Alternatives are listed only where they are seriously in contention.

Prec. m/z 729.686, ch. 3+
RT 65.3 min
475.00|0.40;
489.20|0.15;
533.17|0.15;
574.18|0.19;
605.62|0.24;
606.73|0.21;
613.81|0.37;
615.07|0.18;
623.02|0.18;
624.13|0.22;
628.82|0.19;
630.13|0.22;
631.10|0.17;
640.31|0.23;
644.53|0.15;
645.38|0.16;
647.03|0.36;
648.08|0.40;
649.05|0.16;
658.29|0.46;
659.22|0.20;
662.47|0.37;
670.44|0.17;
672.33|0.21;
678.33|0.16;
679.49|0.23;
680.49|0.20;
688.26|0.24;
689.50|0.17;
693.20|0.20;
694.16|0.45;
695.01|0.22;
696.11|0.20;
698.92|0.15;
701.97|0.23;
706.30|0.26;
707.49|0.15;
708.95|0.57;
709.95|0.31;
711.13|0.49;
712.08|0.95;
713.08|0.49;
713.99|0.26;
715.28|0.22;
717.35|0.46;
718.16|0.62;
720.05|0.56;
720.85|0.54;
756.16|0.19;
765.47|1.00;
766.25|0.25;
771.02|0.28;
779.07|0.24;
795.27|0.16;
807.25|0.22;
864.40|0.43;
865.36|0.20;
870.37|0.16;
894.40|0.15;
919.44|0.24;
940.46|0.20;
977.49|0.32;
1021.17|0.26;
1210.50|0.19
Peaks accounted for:
y5 533.17
b7-H2O 640.31
b7 658.29
b7 isotope 659.22
b13++ 662.47
y14++ 765.47
y8 864.40
y8 isotope 865.36
b9 870.37
y9 977.49
b12 1210.50
Putative IDs:
  EVASGTIPDPGWIEDSGEVTK	90%
Formula: C95H147N23O36
Explained intensity: 20%
Neutral mass: 2186.036 Da
Order not shown by the fragments: E1-I7, P8-D9, P10-W12, E14-S16, G17-K21

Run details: Protein cleavage by trypsin. Fragmented by CID. Fragments were measured at unit resolution, so match them within 0.5 m/z.